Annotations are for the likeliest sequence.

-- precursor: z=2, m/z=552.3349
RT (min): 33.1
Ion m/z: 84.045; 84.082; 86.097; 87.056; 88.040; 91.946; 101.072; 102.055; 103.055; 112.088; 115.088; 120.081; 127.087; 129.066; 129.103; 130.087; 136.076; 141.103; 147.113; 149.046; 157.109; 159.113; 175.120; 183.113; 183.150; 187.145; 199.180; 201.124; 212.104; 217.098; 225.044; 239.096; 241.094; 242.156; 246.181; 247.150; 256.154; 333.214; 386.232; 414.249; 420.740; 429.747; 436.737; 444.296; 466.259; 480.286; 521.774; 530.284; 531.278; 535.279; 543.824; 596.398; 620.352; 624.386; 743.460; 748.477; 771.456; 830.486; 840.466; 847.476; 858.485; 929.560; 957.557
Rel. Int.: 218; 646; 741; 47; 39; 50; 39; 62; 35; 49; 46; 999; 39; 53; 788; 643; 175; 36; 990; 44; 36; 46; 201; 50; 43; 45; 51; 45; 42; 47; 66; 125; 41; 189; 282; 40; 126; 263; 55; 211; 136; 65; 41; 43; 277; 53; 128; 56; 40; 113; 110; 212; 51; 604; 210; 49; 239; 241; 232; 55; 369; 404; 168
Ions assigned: y1 147.113, y2 246.181, y3 333.214, y4 480.286, b4 414.249, b5(2+) 256.154, b6 624.386, b7 771.456, b7(2+) 386.232, b8 858.485, b8(2+) 429.747, b9 957.557, y1-18 129.103, y1-17 130.087, b5-18(2+) 247.150, b8-18(2+) 420.740, a7 743.460, a9 929.560, precursor-17(2+) 543.824, immonium K-17 84.082, immonium L/I 86.097, immonium R-17 112.088, immonium F 120.081
Top candidate: RIGSPLFSVK
Reliability: confident
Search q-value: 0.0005; Source protein: Elongation factor 2 (efbA, P15112); Position in protein: 759-768; Species: Dictyostelium discoideum

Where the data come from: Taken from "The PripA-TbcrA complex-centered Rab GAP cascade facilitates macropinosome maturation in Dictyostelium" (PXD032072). The biological source of the sample is Dictyostelium discoideum. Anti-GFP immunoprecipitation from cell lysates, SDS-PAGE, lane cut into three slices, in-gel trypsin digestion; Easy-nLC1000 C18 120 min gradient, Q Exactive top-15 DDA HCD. Protease for the digest: trypsin. The peptide ions were fragmented by HCD; the mass spectrometer was Q Exactive.